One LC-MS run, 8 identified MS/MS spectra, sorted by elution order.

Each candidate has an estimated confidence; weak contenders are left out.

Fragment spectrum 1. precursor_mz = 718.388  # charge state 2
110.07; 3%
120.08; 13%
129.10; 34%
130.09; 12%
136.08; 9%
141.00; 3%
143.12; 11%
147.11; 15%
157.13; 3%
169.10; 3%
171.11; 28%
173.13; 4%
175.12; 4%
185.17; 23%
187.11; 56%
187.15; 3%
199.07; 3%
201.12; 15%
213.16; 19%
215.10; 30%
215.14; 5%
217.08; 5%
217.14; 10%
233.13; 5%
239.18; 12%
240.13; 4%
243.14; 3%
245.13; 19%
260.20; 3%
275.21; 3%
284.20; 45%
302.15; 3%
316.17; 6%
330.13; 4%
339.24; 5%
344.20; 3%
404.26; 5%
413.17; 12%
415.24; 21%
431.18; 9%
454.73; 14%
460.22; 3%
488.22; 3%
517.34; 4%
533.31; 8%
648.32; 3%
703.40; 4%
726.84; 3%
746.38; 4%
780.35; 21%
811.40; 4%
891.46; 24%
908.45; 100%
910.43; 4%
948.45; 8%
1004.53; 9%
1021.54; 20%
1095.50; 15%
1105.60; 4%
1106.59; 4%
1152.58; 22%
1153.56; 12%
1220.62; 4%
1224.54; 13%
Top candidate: VAIMLPYDETRK
Confidence: 0.99
Intensity explained: 48%
Bonds covered: 7 of 11
Identified fragments:
908.45 y7
284.20 b3
129.10 y1-H2O
171.11 b2
1152.58 y9
415.24 b4
1021.54 y8
245.13 internal-IM
147.11 y1
454.73 y7²⁺
130.09 y1-NH3
143.12 a2
217.14 internal-IM-CO
136.08 Y immonium
533.31 y4
316.17 internal-AIM
811.40 y6

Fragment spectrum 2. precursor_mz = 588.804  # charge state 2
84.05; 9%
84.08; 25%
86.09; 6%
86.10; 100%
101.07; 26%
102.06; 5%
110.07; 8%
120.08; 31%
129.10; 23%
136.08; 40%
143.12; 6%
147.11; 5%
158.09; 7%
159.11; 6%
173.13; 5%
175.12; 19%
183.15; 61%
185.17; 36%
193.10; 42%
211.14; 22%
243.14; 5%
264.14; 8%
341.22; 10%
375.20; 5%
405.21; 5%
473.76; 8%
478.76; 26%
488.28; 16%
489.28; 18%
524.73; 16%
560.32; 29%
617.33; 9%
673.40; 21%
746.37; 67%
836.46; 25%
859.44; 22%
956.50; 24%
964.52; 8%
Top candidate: GYPIEELAER
Confidence: 0.99
Intensity explained: 60%
Bonds covered: 7 of 9
Identified fragments:
86.10 L/I immonium
746.37 y6
183.15 internal-PI-CO
193.10 a2
136.08 Y immonium
478.76 y8²⁺
956.50 y8
211.14 internal-PI
859.44 y7
175.12 y1
488.28 y4
84.05 E-H2O immonium
617.33 y5
158.09 y1-NH3
243.14 internal-IE
375.20 y3
102.06 E immonium
Likely interfering peptide: VIQYLASVAGR (2+, m/z 588.84): b3 341.22, y5 489.28, y6 560.32, y7 673.40, y8 836.46

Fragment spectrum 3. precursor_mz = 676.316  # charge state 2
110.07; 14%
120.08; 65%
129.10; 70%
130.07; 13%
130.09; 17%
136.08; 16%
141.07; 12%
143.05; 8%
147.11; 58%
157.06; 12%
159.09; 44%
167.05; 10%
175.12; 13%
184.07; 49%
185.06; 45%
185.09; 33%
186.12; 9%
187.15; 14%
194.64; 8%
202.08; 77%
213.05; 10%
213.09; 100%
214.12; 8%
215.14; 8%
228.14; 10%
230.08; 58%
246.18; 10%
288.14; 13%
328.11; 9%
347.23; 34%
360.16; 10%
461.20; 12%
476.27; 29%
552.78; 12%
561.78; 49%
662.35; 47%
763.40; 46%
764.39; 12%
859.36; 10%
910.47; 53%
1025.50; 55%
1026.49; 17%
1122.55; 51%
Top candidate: NDPDFTWETVK
Confidence: 0.99
Intensity explained: 76%
Bonds covered: 9 of 10
Identified fragments:
213.09 internal-DP
202.08 a2
129.10 y1-H2O
120.08 F immonium
230.08 b2
147.11 y1
1025.50 y8
910.47 y7
1122.55 y9
561.78 y9²⁺
662.35 y5
763.40 y6
159.09 W immonium
347.23 y3
185.09 internal-DP-CO
476.27 y4
130.09 y1-NH3
288.14 internal-TW
461.20 internal-PDFT
552.78 y9-H2O²⁺
213.05 b2-NH3
360.16 internal-PDF
246.18 y2

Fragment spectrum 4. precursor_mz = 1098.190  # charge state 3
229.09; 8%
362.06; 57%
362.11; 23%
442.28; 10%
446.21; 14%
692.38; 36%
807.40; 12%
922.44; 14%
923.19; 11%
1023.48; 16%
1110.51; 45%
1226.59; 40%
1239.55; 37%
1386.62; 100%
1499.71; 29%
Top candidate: GGNYVLDLHEQPNNNQIFESTDDYSGPLR
Confidence: 0.90
Intensity explained: 77%
Bonds covered: 11 of 28
Identified fragments:
1386.62 y12
1110.51 y10
1226.59 b11
1239.55 y11
692.38 y6
1499.71 y13
1023.48 y9
922.44 y8
807.40 y7
442.28 y4
229.09 b3

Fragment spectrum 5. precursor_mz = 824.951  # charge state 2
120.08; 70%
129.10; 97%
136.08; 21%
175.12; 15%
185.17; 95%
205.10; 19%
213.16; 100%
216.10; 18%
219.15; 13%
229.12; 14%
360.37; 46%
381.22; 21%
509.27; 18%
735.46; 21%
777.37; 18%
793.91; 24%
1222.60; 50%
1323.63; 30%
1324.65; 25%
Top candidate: VLITNEDELLQFSK
Confidence: 0.90
Intensity explained: 66%
Bonds covered: 4 of 13
Identified fragments:
213.16 b2
129.10 y1-H2O
185.17 a2
120.08 F immonium
1222.60 y10
381.22 y3
509.27 y4
216.10 internal-TN

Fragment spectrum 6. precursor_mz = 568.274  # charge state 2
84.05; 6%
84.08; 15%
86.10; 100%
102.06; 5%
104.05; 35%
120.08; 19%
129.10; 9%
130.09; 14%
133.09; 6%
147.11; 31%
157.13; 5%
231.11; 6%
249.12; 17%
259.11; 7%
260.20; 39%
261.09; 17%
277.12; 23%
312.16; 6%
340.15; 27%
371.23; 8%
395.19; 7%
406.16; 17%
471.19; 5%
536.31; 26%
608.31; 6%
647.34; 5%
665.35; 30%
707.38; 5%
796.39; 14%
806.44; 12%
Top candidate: [Gln->pyro-Glu]-QDLMEFEIK
Confidence: 0.99
Intensity explained: 91%
Bonds covered: 5 of 8
Identified fragments:
86.10 L/I immonium
260.20 y2
104.05 M immonium
147.11 y1
665.35 y5
340.15 b3
536.31 y4
277.12 internal-EF
120.08 F immonium
406.16 internal-EFE
249.12 internal-EF-CO
261.09 internal-ME
84.08 K-NH3 immonium
796.39 y6
130.09 y1-NH3
129.10 y1-H2O
371.23 y3-H2O
259.11 internal-EF-H2O
84.05 a1
312.16 a3
647.34 y5-H2O
471.19 b4
102.06 E immonium

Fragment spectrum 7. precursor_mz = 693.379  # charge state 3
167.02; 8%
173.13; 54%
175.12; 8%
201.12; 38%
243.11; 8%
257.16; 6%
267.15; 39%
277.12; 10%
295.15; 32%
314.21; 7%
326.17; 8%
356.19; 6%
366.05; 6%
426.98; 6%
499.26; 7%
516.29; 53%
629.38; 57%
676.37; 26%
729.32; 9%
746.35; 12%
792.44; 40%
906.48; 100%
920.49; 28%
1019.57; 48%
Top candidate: SILFENQNLLNYIQNVR
Confidence: 0.99
Intensity explained: 72%
Bonds covered: 8 of 16
Identified fragments:
906.48 y7
629.38 y5
173.13 a2
516.29 y4
1019.57 y8
792.44 y6
201.12 b2
277.12 internal-FE
243.11 internal-NQ
175.12 y1
314.21 b3
499.26 y4-NH3
356.19 internal-QNL
257.16 y2-NH3

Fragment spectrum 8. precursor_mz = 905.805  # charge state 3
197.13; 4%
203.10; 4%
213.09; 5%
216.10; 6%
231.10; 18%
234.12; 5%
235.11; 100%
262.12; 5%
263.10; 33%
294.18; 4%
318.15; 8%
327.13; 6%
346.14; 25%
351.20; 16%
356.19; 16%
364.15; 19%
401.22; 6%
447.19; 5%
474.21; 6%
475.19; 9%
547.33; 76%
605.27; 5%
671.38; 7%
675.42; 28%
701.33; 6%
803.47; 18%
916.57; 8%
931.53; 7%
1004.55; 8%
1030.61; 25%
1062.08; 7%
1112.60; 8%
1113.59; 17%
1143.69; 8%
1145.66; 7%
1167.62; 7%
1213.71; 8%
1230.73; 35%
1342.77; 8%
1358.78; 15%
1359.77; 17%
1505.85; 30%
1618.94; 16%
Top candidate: DFTETNFNQLFQSLNLQKPVGFK
Confidence: 0.99
Intensity explained: 84%
Bonds covered: 15 of 22
Identified fragments:
235.11 a2
547.33 y5
1230.73 y11
263.10 b2
1505.85 y13
675.42 y6
346.14 b3-H2O
1030.61 y9
364.15 b3
803.47 y7
231.10 internal-TE
351.20 y3
356.19 internal-NQL
1618.94 y14
1358.78 y12
475.19 b4-H2O
1143.69 y10
1213.71 y11-NH3
1004.55 y17²⁺
916.57 y8
1167.62 y20-H2O²⁺
671.38 y12-NH3²⁺
216.10 internal-TN
401.22 internal-PVGF
213.09 internal-TE-H2O
234.12 internal-NF-CO
262.12 internal-NF
203.10 internal-TE-CO
294.18 y2
197.13 internal-PV

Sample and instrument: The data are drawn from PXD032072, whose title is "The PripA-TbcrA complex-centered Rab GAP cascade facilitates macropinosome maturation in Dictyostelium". The material is from Dictyostelium discoideum. The study identifies the PripA-TbcrA complex acting as a Rab GAP cascade during macropinosome maturation in Dictyostelium. Proteins bound to PripA-GFP were pulled down with anti-GFP beads, separated by SDS-PAGE, and each lane was cut into three slices for LC-MS/MS. Digested with trypsin. Mass spectrometer: Q Exactive. Fragmentation method: HCD.